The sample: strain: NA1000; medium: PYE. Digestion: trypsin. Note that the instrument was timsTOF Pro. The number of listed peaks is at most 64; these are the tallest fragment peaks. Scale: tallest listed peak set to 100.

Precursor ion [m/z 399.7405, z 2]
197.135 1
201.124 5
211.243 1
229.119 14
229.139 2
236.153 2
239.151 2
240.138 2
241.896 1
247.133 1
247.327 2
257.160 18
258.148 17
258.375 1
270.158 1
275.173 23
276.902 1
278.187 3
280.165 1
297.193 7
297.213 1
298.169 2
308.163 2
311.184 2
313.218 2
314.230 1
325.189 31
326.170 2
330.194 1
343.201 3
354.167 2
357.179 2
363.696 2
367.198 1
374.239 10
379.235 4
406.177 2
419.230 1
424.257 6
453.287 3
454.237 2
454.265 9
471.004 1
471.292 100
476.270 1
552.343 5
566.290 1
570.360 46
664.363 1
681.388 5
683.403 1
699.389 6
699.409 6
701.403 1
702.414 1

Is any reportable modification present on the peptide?
The answer is no.

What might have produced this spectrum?
VEVPVQK
Estimated probability: 99%

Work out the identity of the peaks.
275.173 (y2), 374.239 (y3), 471.292 (y4), 236.153 (y4²⁺), 570.360 (y5), 699.409 (y6), 229.119 (b2), 257.160 (y2-H2O), 258.148 (y2-NH3), 453.287 (y4-H2O), 454.265 (y4-NH3), 681.388 (y6-H2O), 201.124 (a2), 308.163 (int(EVP-H2O)), 325.189 (int(PVQ)), 326.170 (int(EVP)), 424.257 (int(VPVQ))

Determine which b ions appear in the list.
b2.

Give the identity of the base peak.
mz=471.292; ion=y4; description=the last 4 residues (PVQK), charge 1+